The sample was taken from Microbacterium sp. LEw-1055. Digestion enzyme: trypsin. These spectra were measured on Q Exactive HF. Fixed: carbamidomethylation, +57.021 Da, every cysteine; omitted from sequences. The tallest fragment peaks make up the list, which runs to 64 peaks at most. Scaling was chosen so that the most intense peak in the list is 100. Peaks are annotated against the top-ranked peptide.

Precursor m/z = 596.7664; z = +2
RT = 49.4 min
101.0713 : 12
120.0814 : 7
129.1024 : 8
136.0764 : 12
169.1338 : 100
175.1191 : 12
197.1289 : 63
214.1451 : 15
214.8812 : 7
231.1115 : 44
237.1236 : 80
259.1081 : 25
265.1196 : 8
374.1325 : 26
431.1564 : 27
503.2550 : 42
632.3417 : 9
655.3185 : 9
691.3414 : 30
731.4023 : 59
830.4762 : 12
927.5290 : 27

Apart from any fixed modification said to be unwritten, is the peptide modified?
Yes, it carries cyclisation to pyroglutamate on the N-terminus.

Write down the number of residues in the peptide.
12 residues.

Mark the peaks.
mz,ion
175.1191,y_1 +R
503.2550,y_5
691.3414,y_7 +ST
259.1081,b_2 +[-17.0265]-QF
374.1325,b_3 +D
431.1564,b_4 +G
231.1115,a_2
101.0713,immonium Q
120.0814,immonium F

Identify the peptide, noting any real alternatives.
1. [-17.0265]-QFDGASTPSGSR - 0.99

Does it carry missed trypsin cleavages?
Count: 0.

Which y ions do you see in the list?
y1, y5 and y7.